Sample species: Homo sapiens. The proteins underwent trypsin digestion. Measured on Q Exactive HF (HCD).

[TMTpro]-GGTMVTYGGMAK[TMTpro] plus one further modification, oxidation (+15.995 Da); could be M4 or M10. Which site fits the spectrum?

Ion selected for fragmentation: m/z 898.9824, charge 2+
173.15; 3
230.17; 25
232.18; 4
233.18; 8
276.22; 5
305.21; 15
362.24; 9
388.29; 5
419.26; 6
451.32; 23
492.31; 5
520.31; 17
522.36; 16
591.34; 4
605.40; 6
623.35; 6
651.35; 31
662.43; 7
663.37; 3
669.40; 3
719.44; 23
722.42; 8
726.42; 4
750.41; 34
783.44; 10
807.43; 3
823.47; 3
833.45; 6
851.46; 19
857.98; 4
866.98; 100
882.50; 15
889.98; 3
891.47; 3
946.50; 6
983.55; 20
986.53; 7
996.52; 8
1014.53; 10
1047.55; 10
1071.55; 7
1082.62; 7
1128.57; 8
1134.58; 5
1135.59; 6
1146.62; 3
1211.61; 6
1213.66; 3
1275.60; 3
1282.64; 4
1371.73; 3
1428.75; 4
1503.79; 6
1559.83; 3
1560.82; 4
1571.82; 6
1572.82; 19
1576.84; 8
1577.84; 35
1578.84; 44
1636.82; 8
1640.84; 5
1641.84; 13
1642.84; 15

The modified residue is M10: [TMTpro]-GGTMVTYGGM[Oxidation]AK[TMTpro]. On the basis of b4 at 651.35, y5 at 783.44 and b6 at 851.46, the site that fits is M10, not M4.

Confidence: 99%
Assignments:
451.32 y1
522.36 y2
669.40 y3
726.42 y4
783.44 y5
946.50 y6
1047.55 y7
1146.62 y8
362.24 b1
419.26 b2
520.31 b3
651.35 b4
750.41 b5
851.46 b6
1014.53 b7
1071.55 b8
1128.57 b9
1275.60 b10
605.40 y3-CH4SO
719.44 y5-CH4SO
882.50 y6-CH4SO
983.55 y7-CH4SO
1082.62 y8-CH4SO
1213.66 y9-CH4SO
1371.73 y11-CH4SO
833.45 b6-H2O
996.52 b7-H2O
1211.61 b10-CH4SO
1282.64 b11-CH4SO
492.31 a3
623.35 a4
722.42 a5
986.53 a7
866.98 p-CH4SO++
889.98 p-H2O++
305.21 intact tag